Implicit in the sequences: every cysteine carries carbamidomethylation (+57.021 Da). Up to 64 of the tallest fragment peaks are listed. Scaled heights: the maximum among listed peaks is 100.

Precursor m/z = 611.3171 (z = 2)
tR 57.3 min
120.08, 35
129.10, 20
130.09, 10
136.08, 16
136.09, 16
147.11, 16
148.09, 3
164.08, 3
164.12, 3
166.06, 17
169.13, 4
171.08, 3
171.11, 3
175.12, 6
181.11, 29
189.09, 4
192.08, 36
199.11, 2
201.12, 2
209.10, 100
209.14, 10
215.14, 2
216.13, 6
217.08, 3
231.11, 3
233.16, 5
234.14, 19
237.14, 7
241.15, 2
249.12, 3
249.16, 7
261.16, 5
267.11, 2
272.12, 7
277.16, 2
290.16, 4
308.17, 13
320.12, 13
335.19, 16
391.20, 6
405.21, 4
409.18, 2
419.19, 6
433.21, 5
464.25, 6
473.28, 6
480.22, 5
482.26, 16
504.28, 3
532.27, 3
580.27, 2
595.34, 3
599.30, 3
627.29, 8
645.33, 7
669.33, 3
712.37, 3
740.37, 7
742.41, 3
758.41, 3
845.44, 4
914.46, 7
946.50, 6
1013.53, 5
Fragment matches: y1 at 147.11 | y2 at 234.14 | y3 at 335.19 | y4 at 482.26 | y5 at 595.34 | y6 at 742.41 | y8 at 914.46 | y9 at 1013.53 | b2 at 209.10 | b3 at 308.17 | b5 at 480.22 | b6 at 627.29 | b7 at 740.37 | y1-H2O at 129.10 | y1-NH3 at 130.09 | y2-H2O at 216.13 | y4-H2O at 464.25 | b3-H2O at 290.16 | a2 at 181.11 | a6 at 599.30 | a7 at 712.37 | internal TS-H2O at 171.08 | internal TS at 189.09 | internal FT-H2O at 231.11 | internal FI-CO at 233.16 | internal HV at 237.14 | internal FT at 249.12 | internal FI at 261.16 | internal VGD at 272.12 | internal GDF at 320.12 | internal HVGD at 409.18 | internal VGDF at 419.19 | internal GDFI at 433.21 | imm F at 120.08
Putative peptide: AHVGDFIFTSK (99%)
Modifications: none | Error: +0.6 ppm | Matched intensity: 68% | Bond coverage: 8 of 10 | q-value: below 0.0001 | From protein: Beta sliding clamp (dnaN, P22838)
Apparently also in the isolation window: LYTSLGDAAVGR (2+), giving y1 at 175.12 | b2 at 277.16 | y5 at 473.28 | y7 at 645.33 | y8 at 758.41 | y9 at 845.44 | y10 at 946.50

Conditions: Species in the dataset: Candida albicans and Proteus mirabilis HI4320. Conditions of this sample: strain: HI4320; medium: KBM cell culture medium; treatment: none (unconditioned medium); time: 5 h. Proteins were proteolysed with trypsin. Measurements were performed with Q Exactive HF as the instrument.